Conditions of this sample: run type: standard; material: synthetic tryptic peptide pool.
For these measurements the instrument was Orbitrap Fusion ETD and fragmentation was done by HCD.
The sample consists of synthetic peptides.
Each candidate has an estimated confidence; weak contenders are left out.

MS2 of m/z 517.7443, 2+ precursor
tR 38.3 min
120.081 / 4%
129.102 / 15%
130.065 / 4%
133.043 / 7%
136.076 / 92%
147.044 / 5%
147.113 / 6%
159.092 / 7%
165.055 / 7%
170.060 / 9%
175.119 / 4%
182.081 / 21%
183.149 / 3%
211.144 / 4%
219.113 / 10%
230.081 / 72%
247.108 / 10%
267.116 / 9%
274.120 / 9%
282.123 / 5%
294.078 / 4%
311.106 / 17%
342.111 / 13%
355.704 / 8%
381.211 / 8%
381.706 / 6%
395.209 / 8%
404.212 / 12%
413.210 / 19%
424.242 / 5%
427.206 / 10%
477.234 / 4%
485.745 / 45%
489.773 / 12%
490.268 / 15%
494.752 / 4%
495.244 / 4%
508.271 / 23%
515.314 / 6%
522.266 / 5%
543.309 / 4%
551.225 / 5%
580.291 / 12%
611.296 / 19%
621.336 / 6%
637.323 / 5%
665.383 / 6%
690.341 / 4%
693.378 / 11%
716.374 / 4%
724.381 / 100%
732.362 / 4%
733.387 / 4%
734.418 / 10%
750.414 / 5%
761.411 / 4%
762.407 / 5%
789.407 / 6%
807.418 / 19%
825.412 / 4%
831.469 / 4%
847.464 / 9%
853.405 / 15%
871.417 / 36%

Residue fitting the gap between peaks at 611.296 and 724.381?
Taking the difference yields 113.085, in agreement with leucine or isoleucine (L/I), residue mass 113.084.

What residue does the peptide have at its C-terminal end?
Tyrosine (Y).

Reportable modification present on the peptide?
Reportable modification: yes; oxidation on M2 and carbamidomethylation on C6.

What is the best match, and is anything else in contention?
YM[Oxidation]LRLC[Carbamidomethyl]Y, probability 99%

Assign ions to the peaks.
133.043 [imm C(cam)], 136.076 [imm Y], 182.081 [y1], 247.108 [b2-CH4SO], 274.120 [int(LC[Carbamidomethyl])], 311.106 [b2], 342.111 [y2], 427.206 [b6 2+], 485.745 [precursor-CH4SO 2+], 543.309 [int(LRLC[Carbamidomethyl])], 580.291 [b4], 611.296 [y4], 665.383 [a5], 693.378 [b5], 724.381 [y5], 789.407 [b6-CH4SO], 807.418 [y6-CH4SO], 825.412 [a6], 853.405 [b6], 871.417 [y6]

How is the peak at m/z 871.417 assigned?
The ion y6 gives the peak at m/z 871.417; it corresponds to the last 6 residues (MLRLCY), charge 1+.